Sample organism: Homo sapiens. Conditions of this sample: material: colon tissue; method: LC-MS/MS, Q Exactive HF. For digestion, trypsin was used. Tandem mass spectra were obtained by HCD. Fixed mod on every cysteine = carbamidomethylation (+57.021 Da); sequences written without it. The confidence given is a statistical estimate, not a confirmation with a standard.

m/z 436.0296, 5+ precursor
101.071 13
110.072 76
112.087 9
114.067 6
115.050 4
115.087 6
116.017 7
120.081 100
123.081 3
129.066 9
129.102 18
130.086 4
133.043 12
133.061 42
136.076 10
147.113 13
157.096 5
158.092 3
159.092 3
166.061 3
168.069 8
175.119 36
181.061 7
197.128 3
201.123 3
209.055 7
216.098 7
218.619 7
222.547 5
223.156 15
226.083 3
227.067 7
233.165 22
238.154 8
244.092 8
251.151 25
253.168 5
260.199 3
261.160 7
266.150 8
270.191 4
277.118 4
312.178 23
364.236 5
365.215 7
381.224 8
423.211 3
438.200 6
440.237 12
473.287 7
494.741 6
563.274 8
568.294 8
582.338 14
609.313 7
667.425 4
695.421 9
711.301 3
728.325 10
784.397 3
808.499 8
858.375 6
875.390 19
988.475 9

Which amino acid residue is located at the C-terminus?
Arginine [R].

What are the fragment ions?
175.119 is y1; 312.178 is y2; 440.237 is y3; 568.294 is y4; 728.325 is y5; 875.390 is y6; 438.200 is y6++; 988.475 is y7; 494.741 is y7++; 563.274 is y8++; 244.092 is b2; 158.092 is y1-NH3; 423.211 is y3-NH3; 711.301 is y5-NH3; 858.375 is y6-NH3; 226.083 is b2-H2O; 227.067 is b2-NH3; 216.098 is a2; 223.156 is internal LH-CO; 233.165 is internal LF-CO; 251.151 is internal LH; 261.160 is internal LF; 270.191 is internal LR; 364.236 is internal LLH; 101.071 is imm. Q; 110.072 is imm. H; 112.087 is imm. R-NH3; 120.081 is imm. F; 133.043 is imm. C(cam)

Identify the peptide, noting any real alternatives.
DQLRPSQLLHLFCQQHR, 0.99

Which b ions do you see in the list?
b2.